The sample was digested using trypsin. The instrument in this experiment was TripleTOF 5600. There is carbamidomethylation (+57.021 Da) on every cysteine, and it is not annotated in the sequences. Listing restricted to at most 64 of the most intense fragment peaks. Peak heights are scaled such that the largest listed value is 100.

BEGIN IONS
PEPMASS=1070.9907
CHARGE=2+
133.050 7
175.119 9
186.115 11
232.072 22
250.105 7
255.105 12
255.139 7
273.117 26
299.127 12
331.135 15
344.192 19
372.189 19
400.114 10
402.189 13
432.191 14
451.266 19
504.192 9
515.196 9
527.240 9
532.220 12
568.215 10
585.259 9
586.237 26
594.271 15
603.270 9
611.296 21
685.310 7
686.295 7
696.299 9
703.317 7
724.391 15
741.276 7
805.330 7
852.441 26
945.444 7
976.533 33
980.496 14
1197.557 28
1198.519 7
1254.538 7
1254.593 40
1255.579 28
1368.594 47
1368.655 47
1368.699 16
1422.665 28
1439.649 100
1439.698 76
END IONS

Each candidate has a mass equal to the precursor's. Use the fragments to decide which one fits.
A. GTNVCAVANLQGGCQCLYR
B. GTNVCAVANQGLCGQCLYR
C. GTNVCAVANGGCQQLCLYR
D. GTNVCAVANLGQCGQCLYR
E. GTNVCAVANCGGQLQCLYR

Choice C, GTNVCAVANGGCQQLCLYR. Matches (b and y ions) = 9 for A, 9 for B, 13 for C, 9 for D and 11 for E.

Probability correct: 0.99
Marked peaks: 175.12: y1, 451.27: y3, 611.30: y4, 724.39: y5, 852.44: y6, 980.50: y7, 1197.56: y9, 1254.59: y10, 1368.59: y11, 1439.65: y12, 273.12: b3, 372.19: b4, 532.22: b5, 594.27: y4-NH3, 255.11: b3-H2O, 515.20: b5-NH3, 586.24: b6-NH3, 685.31: b7-NH3, 344.19: a4